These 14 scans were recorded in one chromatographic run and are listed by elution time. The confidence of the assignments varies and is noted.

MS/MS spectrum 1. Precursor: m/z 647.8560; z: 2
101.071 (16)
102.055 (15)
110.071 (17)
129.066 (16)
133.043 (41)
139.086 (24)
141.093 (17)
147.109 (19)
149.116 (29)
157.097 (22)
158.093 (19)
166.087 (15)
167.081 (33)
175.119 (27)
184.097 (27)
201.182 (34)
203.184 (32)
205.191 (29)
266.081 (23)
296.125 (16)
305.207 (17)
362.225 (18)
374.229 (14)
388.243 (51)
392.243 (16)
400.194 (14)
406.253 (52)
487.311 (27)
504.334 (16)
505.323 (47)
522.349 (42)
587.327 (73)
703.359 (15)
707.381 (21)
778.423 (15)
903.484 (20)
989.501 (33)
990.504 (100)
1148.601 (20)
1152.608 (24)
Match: [iTRAQ8plex]-STVDAVQGGR via the M+1 peak (more likely than not)
Matched peaks:
101.07  imm(Q)
158.09  y1-17
175.12  y1
392.24  b1
400.19  y4-17
587.33  y6
707.38  b4
778.42  b5

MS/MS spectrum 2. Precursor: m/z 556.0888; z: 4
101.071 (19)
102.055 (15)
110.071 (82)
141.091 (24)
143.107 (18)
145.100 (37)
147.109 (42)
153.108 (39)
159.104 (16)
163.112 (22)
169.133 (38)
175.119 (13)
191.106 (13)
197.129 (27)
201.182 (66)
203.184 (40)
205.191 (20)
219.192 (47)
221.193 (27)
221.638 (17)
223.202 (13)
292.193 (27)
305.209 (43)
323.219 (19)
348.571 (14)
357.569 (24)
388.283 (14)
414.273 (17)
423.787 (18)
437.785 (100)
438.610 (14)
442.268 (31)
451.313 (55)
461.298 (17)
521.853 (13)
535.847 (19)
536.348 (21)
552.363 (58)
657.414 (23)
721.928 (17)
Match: [iTRAQ8plex]-HK[iTRAQ8plex]PVLEEQVTK[iTRAQ8plex] via the M+1 peak (more likely than not) or [iTRAQ8plex]-HK[iTRAQ8plex]PVLEEQ[Deamidated]VTK[iTRAQ8plex] (less likely)
Matched peaks (top candidate):
101.07  imm(Q)
102.06  imm(E)
110.07  imm(H)
221.64  b1^2
292.19  b2^3
305.21  tag ion
357.57  b4^3
414.27  a1
437.79  b2^2
442.27  b1
451.31  y1
535.85  b4^2
536.35  b4^2 M+1
552.36  y2

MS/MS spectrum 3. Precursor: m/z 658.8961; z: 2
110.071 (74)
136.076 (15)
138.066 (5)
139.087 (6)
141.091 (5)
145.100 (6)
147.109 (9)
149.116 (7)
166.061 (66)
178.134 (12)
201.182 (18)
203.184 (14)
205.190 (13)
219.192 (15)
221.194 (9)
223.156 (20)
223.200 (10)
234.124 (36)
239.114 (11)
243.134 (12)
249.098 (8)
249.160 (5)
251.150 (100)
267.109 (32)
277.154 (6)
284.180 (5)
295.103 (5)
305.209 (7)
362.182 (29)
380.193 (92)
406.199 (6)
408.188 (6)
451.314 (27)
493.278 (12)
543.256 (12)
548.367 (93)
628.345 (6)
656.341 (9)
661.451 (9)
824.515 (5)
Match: IHELYLPK[iTRAQ8plex] (almost certain)
Molecular formula: C56[13C]7H101N14[15N]O15; Precursor error: -2.3 ppm; Residues whose order the peaks leave open: I1-H2
Matched peaks:
110.07  imm(H)
136.08  imm(Y)
223.16  a2
239.11  internal HE-28
243.13  internal EL
249.10  internal HE-18
249.16  internal LY-28
251.15  b2
267.11  internal HE
277.15  internal LY
362.18  b3-18
380.19  b3
406.20  internal ELY
451.31  y1
493.28  b4
543.26  internal HELY
548.37  y2
628.35  a5
656.34  b5
661.45  y3
824.52  y4

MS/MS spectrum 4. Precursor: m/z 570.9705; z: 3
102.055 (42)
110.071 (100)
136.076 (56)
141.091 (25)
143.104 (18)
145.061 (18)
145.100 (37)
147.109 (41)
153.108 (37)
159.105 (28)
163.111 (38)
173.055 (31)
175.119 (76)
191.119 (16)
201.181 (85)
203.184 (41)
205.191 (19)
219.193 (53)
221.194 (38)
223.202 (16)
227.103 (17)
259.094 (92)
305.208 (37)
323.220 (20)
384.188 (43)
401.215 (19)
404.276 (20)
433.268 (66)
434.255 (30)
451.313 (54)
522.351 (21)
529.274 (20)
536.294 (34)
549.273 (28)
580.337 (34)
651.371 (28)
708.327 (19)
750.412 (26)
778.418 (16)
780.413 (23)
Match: [iTRAQ8plex]-QFALASGEAPGEAR via the M+3 peak (about even)
Matched peaks:
102.06  imm(E)
175.12  y1
433.27  b1
529.27  y5
580.34  b2
651.37  b3

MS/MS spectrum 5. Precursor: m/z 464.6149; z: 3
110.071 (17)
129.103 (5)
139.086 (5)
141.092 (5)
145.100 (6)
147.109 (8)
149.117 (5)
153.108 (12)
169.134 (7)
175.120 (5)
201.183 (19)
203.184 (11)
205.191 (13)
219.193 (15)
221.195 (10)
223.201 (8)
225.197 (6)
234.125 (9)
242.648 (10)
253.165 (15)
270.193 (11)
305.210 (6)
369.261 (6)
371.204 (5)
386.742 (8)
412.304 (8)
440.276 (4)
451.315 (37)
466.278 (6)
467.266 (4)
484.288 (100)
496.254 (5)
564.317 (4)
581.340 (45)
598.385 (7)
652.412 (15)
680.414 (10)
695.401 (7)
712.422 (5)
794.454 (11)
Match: LRVDPVNFK[iTRAQ8plex] (almost certain)
Molecular formula: C57[13C]7H106N17[15N]O16; Precursor error: -0.8 ppm; Residues whose order the peaks leave open: L1-R2
Matched peaks:
242.65  b4^2
253.17  b2-17
270.19  b2
369.26  b3
371.20  internal RVD
451.32  y1
466.28  b4-18
467.27  b4-17
484.29  b4
564.32  b5-17
581.34  b5
598.39  y2
652.41  a6
680.41  b6
695.40  y3-17
712.42  y3
794.45  b7

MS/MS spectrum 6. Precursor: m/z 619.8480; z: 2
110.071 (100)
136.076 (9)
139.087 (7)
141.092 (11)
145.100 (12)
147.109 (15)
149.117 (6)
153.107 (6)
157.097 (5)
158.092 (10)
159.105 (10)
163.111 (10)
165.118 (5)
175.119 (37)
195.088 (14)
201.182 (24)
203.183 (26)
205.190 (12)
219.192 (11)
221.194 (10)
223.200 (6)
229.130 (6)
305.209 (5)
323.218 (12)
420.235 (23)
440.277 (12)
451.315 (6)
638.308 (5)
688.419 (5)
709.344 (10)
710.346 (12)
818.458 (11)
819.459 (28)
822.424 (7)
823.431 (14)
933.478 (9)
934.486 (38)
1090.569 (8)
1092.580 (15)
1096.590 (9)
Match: [iTRAQ8plex]-DMSALVAAR via the M+1 peak (almost certain)
Molecular formula: C45[13C]7H92N15[15N]O16S; Residues whose order the peaks leave open: M2-S3, V6-A8
Matched peaks:
158.09  y1-17
175.12  y1
229.13  y2-17
305.21  tag ion
420.24  b1
638.31  b3
709.34  b4
710.35  b4 M+1
818.46  y8
819.46  y8 M+1
822.42  b5
823.43  b5 M+1

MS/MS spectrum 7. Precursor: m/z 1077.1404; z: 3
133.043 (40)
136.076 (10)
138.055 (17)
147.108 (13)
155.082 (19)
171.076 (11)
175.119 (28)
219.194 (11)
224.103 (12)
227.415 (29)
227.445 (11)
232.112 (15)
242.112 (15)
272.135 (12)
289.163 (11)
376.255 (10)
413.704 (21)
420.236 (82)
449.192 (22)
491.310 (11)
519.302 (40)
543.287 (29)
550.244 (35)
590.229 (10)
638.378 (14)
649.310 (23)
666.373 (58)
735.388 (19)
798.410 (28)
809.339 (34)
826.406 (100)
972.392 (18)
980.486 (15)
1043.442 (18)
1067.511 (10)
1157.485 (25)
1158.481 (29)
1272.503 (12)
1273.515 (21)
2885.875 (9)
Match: [iTRAQ8plex]-DVFC[Carbamidomethyl]PGSSTC[Carbamidomethyl]VVDQTNNAYC[Carbamidomethyl]VTC[Carbamidomethyl]NR via the M+1 peak (about even) or [iTRAQ8plex]-DVFC[Carbamidomethyl]PGSSTC[Carbamidomethyl]VVDQTN[Deamidated]NAYC[Carbamidomethyl]VTC[Carbamidomethyl]NR (less likely) or [iTRAQ8plex]-DVFC[Carbamidomethyl]PGSSTC[Carbamidomethyl]VVDQTNN[Deamidated]AYC[Carbamidomethyl]VTC[Carbamidomethyl]NR (less likely)
Matched peaks (top candidate):
133.04  imm(C(cam))
136.08  imm(Y)
155.08  internal PG
175.12  y1
224.10  internal PGS-18
242.11  internal PGS
272.14  y2-17
289.16  y2
420.24  b1
449.19  y3
491.31  a2
519.30  b2
550.24  y4
638.38  a3
649.31  y5
666.37  b3
798.41  a4
809.34  y6
826.41  b4
972.39  y7
980.49  b6
1043.44  y8
1067.51  b7
1157.49  y9
1158.48  y9 M+1
1273.52  y22-17^2

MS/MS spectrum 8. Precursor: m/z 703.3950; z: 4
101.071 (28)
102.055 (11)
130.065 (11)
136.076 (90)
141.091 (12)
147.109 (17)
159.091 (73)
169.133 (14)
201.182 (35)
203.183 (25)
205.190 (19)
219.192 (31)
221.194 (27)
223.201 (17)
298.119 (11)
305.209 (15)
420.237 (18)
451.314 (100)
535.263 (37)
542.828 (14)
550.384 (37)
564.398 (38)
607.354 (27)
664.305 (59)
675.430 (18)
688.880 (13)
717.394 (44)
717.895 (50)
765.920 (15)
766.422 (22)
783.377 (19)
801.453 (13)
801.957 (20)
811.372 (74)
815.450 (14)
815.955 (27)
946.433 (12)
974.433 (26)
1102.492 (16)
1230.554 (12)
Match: [iTRAQ8plex]-AK[iTRAQ8plex]FEEYGPVIEC[Carbamidomethyl]DIVK[iTRAQ8plex] via the M+1 peak (almost certain)
Molecular formula: C107[13C]21H205N28[15N]3O36S; Residues whose order the peaks leave open: A1-E4, I10-I14
Matched peaks:
102.06  imm(E)
136.08  imm(Y)
305.21  tag ion
451.31  y1
542.83  b4^2
550.38  y2
607.35  b5^2
688.88  b6^2
717.39  b7^2
717.90  b7^2 M+1
765.92  b8^2
766.42  b8^2 M+1
815.45  b9^2
815.96  b9^2 M+1

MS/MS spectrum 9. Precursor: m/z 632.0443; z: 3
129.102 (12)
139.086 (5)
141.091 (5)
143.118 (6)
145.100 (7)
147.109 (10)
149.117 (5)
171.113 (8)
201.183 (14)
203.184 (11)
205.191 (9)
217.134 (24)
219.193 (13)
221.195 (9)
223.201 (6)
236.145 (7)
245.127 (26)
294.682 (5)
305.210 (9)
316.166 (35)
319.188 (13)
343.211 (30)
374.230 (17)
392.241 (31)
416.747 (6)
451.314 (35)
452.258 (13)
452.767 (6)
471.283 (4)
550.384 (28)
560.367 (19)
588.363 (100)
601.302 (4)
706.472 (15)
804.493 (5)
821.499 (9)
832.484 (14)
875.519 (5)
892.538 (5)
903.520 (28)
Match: [iTRAQ8plex]-SPVPFAVAN[Deamidated]GVVK[iTRAQ8plex] (highly likely)
Molecular formula: C74[13C]14H144N20[15N]2O23; Precursor error: -3.9 ppm; Residues whose order the peaks leave open: P2-V3, P4-F5, G10-V11
Matched peaks:
143.12  internal AV-28
171.11  internal AV
217.13  internal PF-28
245.13  internal PF
305.21  tag ion
316.17  internal PFA
392.24  b1
451.31  y1
471.28  b2-18
550.38  y2
560.37  a3
588.36  b3
706.47  y4
804.49  a5
821.50  y5
832.48  b5
875.52  a6
892.54  y6
903.52  b6

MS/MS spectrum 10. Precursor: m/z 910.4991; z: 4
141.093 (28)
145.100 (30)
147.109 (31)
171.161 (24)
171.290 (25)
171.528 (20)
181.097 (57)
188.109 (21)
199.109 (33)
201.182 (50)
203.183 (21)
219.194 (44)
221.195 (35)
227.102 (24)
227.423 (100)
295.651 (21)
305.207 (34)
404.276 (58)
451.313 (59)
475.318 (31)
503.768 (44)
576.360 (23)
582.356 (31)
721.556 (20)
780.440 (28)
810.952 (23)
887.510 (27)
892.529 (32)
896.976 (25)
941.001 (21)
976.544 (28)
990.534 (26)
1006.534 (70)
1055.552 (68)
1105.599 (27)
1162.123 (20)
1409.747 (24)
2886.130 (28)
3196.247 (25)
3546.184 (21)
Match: [iTRAQ8plex]-VATPVDWK[iTRAQ8plex]N[Deamidated]GDSVMVLPTIPEEEAK[iTRAQ8plex] (highly likely)
Molecular formula: C142[13C]21H264N37[15N]3O50S; Precursor error: -0.2 ppm; Residues whose order the peaks leave open: P4-D6, W7-N9, G10-D11, S12-M14, V15-I19, P20-E21, E22-A24
Matched peaks:
404.28  b1
451.31  y1
475.32  b2
503.77  y6^2
576.36  b3
780.44  y4
810.95  b9^2
887.51  b6
896.98  b11^2
1006.53  y6
1055.55  b14^2

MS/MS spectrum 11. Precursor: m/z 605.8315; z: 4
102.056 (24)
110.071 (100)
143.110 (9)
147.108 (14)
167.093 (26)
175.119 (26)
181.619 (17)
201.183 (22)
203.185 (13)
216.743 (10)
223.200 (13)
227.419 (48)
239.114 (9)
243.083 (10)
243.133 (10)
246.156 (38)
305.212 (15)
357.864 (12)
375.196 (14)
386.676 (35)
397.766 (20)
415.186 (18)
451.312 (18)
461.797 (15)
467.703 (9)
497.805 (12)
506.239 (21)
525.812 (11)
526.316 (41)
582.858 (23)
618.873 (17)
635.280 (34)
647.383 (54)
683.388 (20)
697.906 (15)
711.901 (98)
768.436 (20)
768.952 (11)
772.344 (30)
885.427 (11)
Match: [iTRAQ8plex]-K[iTRAQ8plex]QE[Carbamidomethyl]LEEILHEMEAR (about even)
Matched peaks:
102.06  imm(E)
110.07  imm(H)
175.12  y1
243.13  internal LE
246.16  y2
305.21  tag ion
375.20  y3
386.68  y6^2
506.24  y4
526.32  b3^2
582.86  b4^2
635.28  y5
647.38  b5^2
711.90  b6^2
768.44  b7^2
772.34  y6
885.43  y7

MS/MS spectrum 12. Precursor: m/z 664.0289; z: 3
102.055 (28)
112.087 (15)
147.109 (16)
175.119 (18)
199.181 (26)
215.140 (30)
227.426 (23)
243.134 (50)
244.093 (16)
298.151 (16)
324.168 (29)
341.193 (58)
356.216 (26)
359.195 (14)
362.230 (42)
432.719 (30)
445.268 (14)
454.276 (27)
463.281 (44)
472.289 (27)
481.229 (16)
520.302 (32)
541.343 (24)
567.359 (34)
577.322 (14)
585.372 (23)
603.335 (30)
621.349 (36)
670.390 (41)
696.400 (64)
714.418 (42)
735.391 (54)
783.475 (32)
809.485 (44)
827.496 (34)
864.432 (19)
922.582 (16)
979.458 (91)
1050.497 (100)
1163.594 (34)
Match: [iTRAQ8plex]-GTGTNEDALIEILT[Dehydrated]TR (about even) or [iTRAQ8plex]-GTGTNEDALIEILTT[Dehydrated]R (about even)
Matched peaks (top candidate):
102.06  imm(E)
112.09  imm(R-17)
175.12  y1
215.14  internal IE-28
243.13  internal IE
244.09  internal NE
341.19  y3-18
356.22  internal LIE
362.23  b1
445.27  b2-18
454.28  y4-18
463.28  b2
472.29  y4
520.30  b3
567.36  y5-18
585.37  y5
603.34  b4-18
621.35  b4
696.40  y6-18
714.42  y6
735.39  b5
809.49  y7-18
827.50  y7
864.43  b6
922.58  y8-18
979.46  b7
1050.50  b8
1163.59  b9

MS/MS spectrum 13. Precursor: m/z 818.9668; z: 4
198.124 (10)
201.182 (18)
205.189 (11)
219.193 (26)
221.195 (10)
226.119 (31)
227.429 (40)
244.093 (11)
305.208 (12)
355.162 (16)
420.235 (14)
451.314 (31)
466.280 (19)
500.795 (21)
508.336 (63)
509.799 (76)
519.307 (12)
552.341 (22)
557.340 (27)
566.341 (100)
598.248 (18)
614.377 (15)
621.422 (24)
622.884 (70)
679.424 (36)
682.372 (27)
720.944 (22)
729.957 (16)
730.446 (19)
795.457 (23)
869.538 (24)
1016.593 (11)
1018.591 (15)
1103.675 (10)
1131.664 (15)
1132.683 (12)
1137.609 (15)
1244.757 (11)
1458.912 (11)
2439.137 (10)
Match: [iTRAQ8plex]-RVTNVGSLLLTPQENESLFTFLGK[iTRAQ8plex] via the M+1 peak (highly likely)
Molecular formula: C134[13C]14H243N37[15N]2O43; Residues whose order the peaks leave open: R1-G6, P12-L18, T20-F21
Matched peaks:
198.12  internal PQ-28
226.12  internal PQ
244.09  internal EN
355.16  internal PQE
451.31  y1
466.28  b6^2
500.80  b7-18^2
508.34  y2
509.80  b7^2
557.34  b8-18^2
566.34  b8^2
598.25  internal PQENE
614.38  b9-17^2
621.42  y3
622.88  b9^2
679.42  b10^2
720.94  b11-18^2
729.96  b11^2
869.54  y5
1016.59  y6
1018.59  b7
1103.68  a8
1131.66  b8
1244.76  b9

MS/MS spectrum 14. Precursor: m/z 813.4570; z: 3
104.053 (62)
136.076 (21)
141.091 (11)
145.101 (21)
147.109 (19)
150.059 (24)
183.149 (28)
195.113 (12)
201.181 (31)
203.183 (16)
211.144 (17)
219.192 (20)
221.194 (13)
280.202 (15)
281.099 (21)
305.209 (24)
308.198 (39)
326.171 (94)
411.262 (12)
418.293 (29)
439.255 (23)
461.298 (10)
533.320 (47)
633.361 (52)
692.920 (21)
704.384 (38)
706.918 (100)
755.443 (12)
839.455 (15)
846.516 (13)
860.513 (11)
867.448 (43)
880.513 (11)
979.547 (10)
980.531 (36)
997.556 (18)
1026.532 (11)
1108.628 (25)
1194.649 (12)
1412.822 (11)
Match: [iTRAQ8plex]-LDGNYLK[iTRAQ8plex]PPIPLDLMM (almost certain)
Molecular formula: C98[13C]14H184N24[15N]2O29S2; Precursor error: -3.4 ppm; Residues whose order the peaks leave open: G3-N4, P9-I10, P11-L14
Matched peaks:
104.05  imm(M)
136.08  imm(Y)
150.06  y1
183.15  internal PI-28
195.11  internal PP
211.14  internal PI
281.10  y2
305.21  tag ion
308.20  internal PPI
326.17  internal PLD
418.29  b1
439.26  internal IPLD
533.32  b2
633.36  internal PPIPLD
704.38  b4
706.92  b7^2
755.44  b8^2
839.46  a5
860.51  b10^2
867.45  b5
980.53  b6
1026.53  y9
1412.82  b7

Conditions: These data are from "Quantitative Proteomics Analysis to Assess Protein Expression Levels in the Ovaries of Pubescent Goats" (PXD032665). Source organism: Capra hircus. Sample details: strain: Anhui white goat; material: ovary; itraq mix: prepubertal and pubertal ovaries. Enzyme used for proteolysis: trypsin. Instrument | Q Exactive HF.